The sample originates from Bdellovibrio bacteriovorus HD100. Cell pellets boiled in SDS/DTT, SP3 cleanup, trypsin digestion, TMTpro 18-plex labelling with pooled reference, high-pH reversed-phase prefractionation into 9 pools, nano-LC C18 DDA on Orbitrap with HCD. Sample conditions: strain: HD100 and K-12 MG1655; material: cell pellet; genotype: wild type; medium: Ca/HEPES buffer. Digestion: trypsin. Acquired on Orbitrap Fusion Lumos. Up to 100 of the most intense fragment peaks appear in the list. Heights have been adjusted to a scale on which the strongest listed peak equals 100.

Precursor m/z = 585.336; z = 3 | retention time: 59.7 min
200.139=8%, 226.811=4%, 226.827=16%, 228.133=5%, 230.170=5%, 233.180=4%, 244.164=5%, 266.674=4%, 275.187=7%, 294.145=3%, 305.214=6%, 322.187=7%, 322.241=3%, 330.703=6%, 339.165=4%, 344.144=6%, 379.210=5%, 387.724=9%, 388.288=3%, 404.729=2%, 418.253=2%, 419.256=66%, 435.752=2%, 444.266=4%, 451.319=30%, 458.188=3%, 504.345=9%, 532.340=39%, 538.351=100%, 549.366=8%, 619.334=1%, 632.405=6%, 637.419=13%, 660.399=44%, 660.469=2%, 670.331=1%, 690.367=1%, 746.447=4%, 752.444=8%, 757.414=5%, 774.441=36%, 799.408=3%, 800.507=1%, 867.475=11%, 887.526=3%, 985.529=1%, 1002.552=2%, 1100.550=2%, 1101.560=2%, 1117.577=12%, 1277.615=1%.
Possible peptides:
* [TMTpro]-NLQNLDDVSK[TMTpro] [0.99]
Elemental formula: C63[13C]14H130N16[15N]4O25
Monoisotopic mass: 1752.9867 Da
Cleavages seen: 9 of 9
Organism: Bdellovibrio bacteriovorus
Measured neutral mass: 1752.986 Da
Residues the ladder does not order: none
Peaks accounted for: 200.139: int NL-28; 228.133: int NL; 305.214: cleaved tag; 344.144: int LDD; 419.256: b1; 451.319: y1; 458.188: int NLDD; 504.345: a2; 532.340: b2; 538.351: y2; 632.405: a3; 637.419: y3; 660.399: b3; 746.447: a4; 752.444: y4; 757.414: b4-17; 774.441: b4; 867.475: y5; 887.526: b5; 985.529: b6-17; 1002.552: b6; 1100.550: b7-17; 1117.577: b7